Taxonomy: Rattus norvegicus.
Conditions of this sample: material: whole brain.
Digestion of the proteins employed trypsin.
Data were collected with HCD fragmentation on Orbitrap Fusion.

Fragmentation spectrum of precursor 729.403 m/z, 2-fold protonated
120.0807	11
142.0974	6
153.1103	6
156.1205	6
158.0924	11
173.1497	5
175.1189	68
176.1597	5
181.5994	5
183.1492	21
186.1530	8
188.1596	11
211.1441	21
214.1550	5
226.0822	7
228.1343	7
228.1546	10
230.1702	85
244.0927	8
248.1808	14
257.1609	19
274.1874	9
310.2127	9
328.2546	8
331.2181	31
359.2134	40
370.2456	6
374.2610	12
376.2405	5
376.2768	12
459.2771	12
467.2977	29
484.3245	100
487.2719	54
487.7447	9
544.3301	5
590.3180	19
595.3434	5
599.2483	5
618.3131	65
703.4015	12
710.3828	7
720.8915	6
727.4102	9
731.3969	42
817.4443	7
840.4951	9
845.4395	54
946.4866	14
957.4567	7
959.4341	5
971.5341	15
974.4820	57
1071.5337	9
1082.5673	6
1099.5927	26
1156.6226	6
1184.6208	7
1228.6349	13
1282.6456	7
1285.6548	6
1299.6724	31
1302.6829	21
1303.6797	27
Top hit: (+229.16)-EQMLNEPLVR
Confidence: firm, 99%
Alternative assignments: none found
Molecular formula: C60[13C]4H109N16[15N]O19S; Calculated monoisotopic mass: 1456.7911 Da; Intensity explained: 78%; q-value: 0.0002; Source protein: Gigaxonin (Gan, A6IZH1); Species: Rattus norvegicus; Residues the ladder does not order: none
Interpreted peaks: y1 175.1189, y2 274.1874, y4 484.3245, y6 727.4102, y7 840.4951, y8 971.5341, y9 1099.5927, b1 359.2134, b2 487.2719, b3 618.3131, b4 731.3969, b5 845.4395, b6 974.4820, b7 1071.5337, b8 1184.6208, y1-NH3 158.0924, y2-NH3 257.1609, y3-NH3 370.2456, y4-NH3 467.2977, y6-NH3 710.3828, y9-NH3 1082.5673, b6-NH3 957.4567, a1 331.2181, a2 459.2771, a3 590.3180, a4 703.4015, a5 817.4443, a6 946.4866, a8 1156.6226, precursor-NH3²⁺ 720.8915, PL-CO internal 183.1492, PL internal 211.1441, NE-H2O internal 226.0822, LN internal 228.1343, NE internal 244.0927, PLV internal 310.2127, intact tag 230.1702